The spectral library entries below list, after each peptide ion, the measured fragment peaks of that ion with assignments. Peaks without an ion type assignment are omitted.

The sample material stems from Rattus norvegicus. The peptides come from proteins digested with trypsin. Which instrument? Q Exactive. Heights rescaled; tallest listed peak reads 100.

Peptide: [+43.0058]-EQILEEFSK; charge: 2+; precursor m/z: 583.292
84.045; 55 "Imm-E-H2O"
86.097; 61 "Imm-L/I"
101.071; 62 "Imm-Q"
102.055; 49 "Imm-E"
120.081; 25 "Imm-F"
130.086; 10 "y(1)-NH3"
145.061; 21 "a(1)"
147.113; 14 "y(1)"
173.056; 60 "b(1)"
234.145; 26 "y(2)"
243.133; 10 "LE internal"
284.088; 14 "b(2)-NH3"
301.114; 63 "b(2)"
372.178; 9 "LEE internal"
381.212; 19 "y(3)"
414.198; 12 "b(3)"
488.258; 23 "y(8)-H2O²⁺"
510.253; 19 "y(4)"
621.281; 10 "y(5)-H2O"
639.294; 52 "y(5)"
752.381; 100 "y(6)"
865.466; 49 "y(7)"
976.487; 10 "y(8)-NH3"
Posterior probability: 0.90